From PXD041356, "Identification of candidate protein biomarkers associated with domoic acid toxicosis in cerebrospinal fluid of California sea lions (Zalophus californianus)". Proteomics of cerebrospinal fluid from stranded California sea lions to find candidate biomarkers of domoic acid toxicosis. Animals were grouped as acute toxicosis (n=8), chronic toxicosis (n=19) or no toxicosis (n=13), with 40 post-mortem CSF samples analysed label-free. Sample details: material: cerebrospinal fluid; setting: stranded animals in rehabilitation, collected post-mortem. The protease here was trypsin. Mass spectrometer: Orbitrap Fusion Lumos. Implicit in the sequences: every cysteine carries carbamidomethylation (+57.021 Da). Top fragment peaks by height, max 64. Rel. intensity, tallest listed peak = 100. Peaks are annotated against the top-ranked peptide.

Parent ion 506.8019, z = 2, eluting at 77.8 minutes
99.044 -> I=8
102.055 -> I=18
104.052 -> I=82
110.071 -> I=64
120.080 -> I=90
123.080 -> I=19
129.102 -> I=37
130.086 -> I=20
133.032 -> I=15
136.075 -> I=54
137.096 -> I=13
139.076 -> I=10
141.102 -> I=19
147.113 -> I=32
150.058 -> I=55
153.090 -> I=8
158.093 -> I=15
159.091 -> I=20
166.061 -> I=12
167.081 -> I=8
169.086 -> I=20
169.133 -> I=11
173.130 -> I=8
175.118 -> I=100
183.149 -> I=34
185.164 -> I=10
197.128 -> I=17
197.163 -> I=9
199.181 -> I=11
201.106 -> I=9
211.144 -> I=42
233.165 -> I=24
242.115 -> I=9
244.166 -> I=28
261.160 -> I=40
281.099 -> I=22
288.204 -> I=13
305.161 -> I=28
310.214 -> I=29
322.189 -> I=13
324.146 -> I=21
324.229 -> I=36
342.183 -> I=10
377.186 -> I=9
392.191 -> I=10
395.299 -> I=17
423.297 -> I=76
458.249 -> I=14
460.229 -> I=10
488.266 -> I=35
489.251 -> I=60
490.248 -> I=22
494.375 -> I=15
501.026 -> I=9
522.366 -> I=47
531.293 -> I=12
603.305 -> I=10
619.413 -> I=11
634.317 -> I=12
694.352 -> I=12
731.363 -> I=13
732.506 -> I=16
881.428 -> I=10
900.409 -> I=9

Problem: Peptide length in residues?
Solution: 9 residues.

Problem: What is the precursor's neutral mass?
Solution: From (m/z − 1.00728) × 2 we get 1011.589 Da.

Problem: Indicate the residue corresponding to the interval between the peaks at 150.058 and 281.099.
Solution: Here the gap is 131.041, a match for methionine (M) with its residue mass of 131.040.

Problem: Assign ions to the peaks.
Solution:
m/z 104.05: imm M
m/z 150.06: y1
m/z 169.13: a2
m/z 197.13: b2
m/z 281.10: y2
m/z 310.21: b3
m/z 324.23: internal-PII
m/z 342.18: internal-PIM
m/z 423.30: b4
m/z 522.37: b5
m/z 619.41: b6
m/z 732.51: b7

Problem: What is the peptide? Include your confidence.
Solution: VPIIVPIMM
Reliability: very strong, 99%

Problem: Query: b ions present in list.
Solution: b2, b3, b4, b5, b6 and b7.

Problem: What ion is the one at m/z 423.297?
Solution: m/z 423.297 is identified as b4, representing the first 4 residues (VPII), charge 1+.

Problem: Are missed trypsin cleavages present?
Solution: No missed cleavages.